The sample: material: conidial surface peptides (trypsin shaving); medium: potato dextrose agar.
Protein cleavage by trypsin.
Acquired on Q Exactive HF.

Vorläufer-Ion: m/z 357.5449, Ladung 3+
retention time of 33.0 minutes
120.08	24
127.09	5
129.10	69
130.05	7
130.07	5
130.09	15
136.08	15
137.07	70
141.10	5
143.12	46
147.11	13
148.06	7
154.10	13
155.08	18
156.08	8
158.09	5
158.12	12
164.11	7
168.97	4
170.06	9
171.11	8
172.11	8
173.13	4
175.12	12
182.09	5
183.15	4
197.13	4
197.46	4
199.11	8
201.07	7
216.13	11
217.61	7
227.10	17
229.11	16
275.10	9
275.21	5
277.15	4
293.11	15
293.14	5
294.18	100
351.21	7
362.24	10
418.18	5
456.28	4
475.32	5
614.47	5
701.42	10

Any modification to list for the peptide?
No reportable modification.

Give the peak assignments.
mz,ion
147.11,y1+ +K
275.21,y2+ +K
362.24,y3+ +S
475.32,y4+ +L
701.42,y6+ +PE
351.21,y6++
171.11,b2+ +GL
129.10,y1-H2O+
130.09,y1-NH3+
143.12,a2+

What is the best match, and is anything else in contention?
GLQAPELSKK
Probability correct: 99%

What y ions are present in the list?
y1, y2, y3, y4 and y6.

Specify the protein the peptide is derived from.
Sphingolipid long chain base-responsive protein PIL1 (Aud_004673, A0A8H3MZD4, Aspergillus udagawae), residues 25 to 34 (shared; other genes: 3).

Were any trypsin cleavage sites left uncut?
1 (after K9).

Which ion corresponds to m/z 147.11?
It is y1+ at m/z 147.11: the last residue (K), charge 1+.